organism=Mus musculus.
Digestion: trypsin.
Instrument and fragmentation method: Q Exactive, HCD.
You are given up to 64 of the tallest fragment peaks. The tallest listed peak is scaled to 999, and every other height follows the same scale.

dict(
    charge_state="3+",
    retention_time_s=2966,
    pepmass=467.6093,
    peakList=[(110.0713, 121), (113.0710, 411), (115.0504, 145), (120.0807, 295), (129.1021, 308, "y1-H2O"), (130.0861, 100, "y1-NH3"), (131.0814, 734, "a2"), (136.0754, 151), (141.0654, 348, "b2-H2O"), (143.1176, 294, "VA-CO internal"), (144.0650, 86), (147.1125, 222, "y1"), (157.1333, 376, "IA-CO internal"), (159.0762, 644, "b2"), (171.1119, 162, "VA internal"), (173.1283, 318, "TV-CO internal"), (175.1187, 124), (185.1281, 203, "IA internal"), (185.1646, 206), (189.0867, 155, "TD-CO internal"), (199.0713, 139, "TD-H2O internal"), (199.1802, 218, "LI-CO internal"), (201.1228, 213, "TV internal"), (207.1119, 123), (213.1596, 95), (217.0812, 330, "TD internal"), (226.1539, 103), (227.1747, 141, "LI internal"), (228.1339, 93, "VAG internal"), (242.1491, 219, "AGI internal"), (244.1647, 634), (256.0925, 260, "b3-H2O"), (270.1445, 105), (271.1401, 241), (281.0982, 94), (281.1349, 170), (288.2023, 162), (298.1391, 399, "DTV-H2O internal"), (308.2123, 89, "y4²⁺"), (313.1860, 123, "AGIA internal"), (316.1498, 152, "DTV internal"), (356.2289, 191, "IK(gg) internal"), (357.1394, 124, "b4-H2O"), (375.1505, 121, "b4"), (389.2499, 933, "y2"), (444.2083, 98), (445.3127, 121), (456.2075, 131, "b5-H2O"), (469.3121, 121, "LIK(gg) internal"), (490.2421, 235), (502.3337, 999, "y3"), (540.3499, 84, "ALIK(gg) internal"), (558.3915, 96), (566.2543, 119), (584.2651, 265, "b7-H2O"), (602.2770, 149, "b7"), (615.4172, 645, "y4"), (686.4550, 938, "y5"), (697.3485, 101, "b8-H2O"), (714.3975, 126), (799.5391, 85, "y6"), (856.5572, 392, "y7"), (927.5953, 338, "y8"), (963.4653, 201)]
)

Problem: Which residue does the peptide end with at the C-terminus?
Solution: K, lysine.

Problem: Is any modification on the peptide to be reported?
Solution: Yes, this peptide has a diglycine remnant of ubiquitin on K12.

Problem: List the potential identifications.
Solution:
* GTDTVAGIALIK(gg)K (confidence 99%)

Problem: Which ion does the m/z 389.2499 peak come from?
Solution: Ion y2 is the peak at m/z 389.2499: the last 2 residues (KK), charge 1+.